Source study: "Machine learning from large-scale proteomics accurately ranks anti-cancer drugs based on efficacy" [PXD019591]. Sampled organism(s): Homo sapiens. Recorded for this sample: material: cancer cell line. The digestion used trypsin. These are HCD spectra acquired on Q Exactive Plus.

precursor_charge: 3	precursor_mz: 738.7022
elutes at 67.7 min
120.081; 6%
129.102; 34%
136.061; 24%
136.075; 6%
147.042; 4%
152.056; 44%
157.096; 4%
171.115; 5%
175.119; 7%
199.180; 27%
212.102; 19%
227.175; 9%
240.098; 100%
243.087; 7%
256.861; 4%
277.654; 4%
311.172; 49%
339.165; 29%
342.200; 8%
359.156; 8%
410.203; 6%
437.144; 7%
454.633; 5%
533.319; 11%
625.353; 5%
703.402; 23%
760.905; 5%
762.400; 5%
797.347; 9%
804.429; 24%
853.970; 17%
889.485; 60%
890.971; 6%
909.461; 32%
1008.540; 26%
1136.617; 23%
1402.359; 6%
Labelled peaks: 120.081 is Imm-F; 129.102 is int. GV-CO; 157.096 is int. GV; 171.115 is int. VA; 175.119 is y1; 240.098 is b3-H3PO4; 339.165 is b4-H3PO4; 359.156 is int. VSDG; 410.203 is b5-H3PO4; 437.144 is b4; 533.319 is y4; 625.353 is y10++; 703.402 is y12++; 760.905 is y13++; 762.400 is y6; 804.429 is y14++; 853.970 is y15++; 889.485 is y16++; 909.461 is y7; 1008.540 is y8; 1136.617 is y9
Suggested sequence: (ac)-AS(ph)GVAVSDGVIKVFNDMKVR 0.99
Modifications: acetylation on the N-terminus and phosphorylation on S2
Monoisotopic mass: 2213.0916 Da
Cleavages seen: 12 of 19
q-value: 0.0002
Residues the ladder does not order: A1-V4, G9-V10, N15-D16, M17-V19